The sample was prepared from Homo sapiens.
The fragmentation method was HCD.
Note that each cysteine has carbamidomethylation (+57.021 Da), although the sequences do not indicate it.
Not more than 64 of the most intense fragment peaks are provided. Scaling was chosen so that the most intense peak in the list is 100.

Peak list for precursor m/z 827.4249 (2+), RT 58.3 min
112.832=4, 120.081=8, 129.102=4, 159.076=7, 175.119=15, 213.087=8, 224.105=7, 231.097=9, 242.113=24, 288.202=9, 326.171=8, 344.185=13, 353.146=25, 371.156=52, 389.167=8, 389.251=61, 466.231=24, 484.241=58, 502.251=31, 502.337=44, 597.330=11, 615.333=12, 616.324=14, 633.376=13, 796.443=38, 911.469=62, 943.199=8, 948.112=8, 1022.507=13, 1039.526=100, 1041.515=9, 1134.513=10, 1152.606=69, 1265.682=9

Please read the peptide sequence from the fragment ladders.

Precursor m/z = 827.4249, charge = 2+, neutral mass = 1652.835 Da.

For the y series, read from the C-terminus and start from water plus a proton (19.018):
y1 175.119: +156.101 = R
y2 288.202: +113.083 = L/I
y3 389.251: +101.049 = T
y4 502.337: +113.086 = L/I
y5 633.376: +131.039 = M
y6 796.443: +163.067 = Y
y7 911.469: +115.026 = D
y8 1039.526: +128.057 = Q
y9 1152.606: +113.080 = L/I
y10 1265.682: +113.076 = L/I
Gap from the last y ion to MH+: 388.16 = residues not identified by this step

Stepping through the b ions from the N-terminus, beginning from a proton (1.007):
b2 159.076: +158.069 = possibly A + S, or G + T (order not shown)
b4 389.167: +230.091 = possibly E + T, or M + V (order not shown)
b5 502.251: +113.084 = L/I
b6 615.333: +113.082 = L/I

Reading, N- to C-terminus: [158.069 Da][230.091 Da]LLQDYMLTLR (unresolved stretches are given as masses). Leu and Ile weigh the same, so both are written L.

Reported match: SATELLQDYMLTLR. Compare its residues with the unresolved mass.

SA weighs 158.069, for the gap of 158.069.
TE weighs 230.090, for the gap of 230.091.
The whole peptide comes to 1652.844 Da, against 1652.835 measured.

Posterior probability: 90%
Assigned peaks: 159.076 [b(2)], 175.119 [y(1)], 213.087 [internal-TE-H2O], 231.097 [internal-TE], 242.113 [b(3)-H2O], 288.202 [y(2)], 326.171 [internal-TEL-H2O], 344.185 [internal-TEL], 371.156 [b(4)-H2O], 389.167 [b(4)], 389.251 [y(3)], 484.241 [b(5)-H2O], 502.251 [b(5)], 502.337 [y(4)], 597.330 [b(6)-H2O], 615.333 [b(6)], 633.376 [y(5)], 796.443 [y(6)], 911.469 [y(7)], 1022.507 [y(8)-NH3], 1039.526 [y(8)], 1134.513 [b(10)-H2O], 1152.606 [y(9)], 1265.682 [y(10)]